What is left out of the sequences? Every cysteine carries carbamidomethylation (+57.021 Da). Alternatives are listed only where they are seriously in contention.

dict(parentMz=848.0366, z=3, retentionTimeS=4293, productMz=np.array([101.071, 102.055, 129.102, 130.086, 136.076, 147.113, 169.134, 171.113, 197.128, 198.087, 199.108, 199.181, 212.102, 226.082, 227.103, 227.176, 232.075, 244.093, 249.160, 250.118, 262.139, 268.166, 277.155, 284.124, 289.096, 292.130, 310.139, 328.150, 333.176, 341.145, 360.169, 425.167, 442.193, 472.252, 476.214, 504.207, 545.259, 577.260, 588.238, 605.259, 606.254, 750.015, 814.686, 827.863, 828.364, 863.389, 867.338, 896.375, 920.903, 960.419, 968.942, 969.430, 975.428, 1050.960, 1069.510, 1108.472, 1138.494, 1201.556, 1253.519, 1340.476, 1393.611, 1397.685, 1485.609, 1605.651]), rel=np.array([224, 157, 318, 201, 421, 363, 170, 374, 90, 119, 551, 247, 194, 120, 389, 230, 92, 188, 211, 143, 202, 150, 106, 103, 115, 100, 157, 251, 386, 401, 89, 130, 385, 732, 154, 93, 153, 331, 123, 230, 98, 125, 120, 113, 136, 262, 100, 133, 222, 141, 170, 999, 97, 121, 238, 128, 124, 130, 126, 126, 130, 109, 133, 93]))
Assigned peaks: 147.11 is y1 +K; 262.14 is y2 +D; 333.18 is y3 +A; 545.26 is y5 +PD; 975.43 is y8 +CRN; 1138.49 is y9 +Y; 1253.52 is y10 +N[+0.9840]; 1485.61 is y12 +TM; 828.36 is y14++ +GL; 920.90 is y16++ +NA; 969.43 is y17++ +P; 1050.96 is y18++ +Y; 199.11 is b2 +TP; 328.15 is b3 +E; 442.19 is b4 +N; 605.26 is b5 +Y; 129.10 is y1-H2O; 130.09 is y1-NH3; 960.42 is y17-H2O++; 310.14 is b3-H2O; 425.17 is b4-NH3; 171.11 is a2; 577.26 is a5; 212.10 is int(PN); 226.08 is int(EN-H2O); 227.10 is int(PE); 244.09 is int(EN); 284.12 is int(PDA); 341.15 is int(PEN); 504.21 is int(PENY); 102.06 is Imm-E; 136.08 is Imm-Y
Putative IDs: {"TPENYPNAGLTMN[+0.9840]YCRNPDADK": "98%"}
Mods: deamidation on N13 | Elemental formula: C106H160N30O39S2 | Calculated monoisotopic mass: 2541.0900 Da | Mass error: -0.8 ppm | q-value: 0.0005 | Protein match: Plasminogen (PLG, P00747) | Protein's organism: Homo sapiens | Residues the ladder does not order: T1-P2, N7-A8, G9-L10, T11-M12, C15-N17, P18-D19

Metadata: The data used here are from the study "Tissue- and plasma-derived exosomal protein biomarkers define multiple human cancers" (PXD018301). Species in the dataset: Homo sapiens and Mus musculus. Recorded for this sample: material: exosomes from cell culture supernatant; extract: sequential ultracentrifugation, tryptic digest. Proteolytic enzyme: trypsin. How were the ions fragmented? By HCD.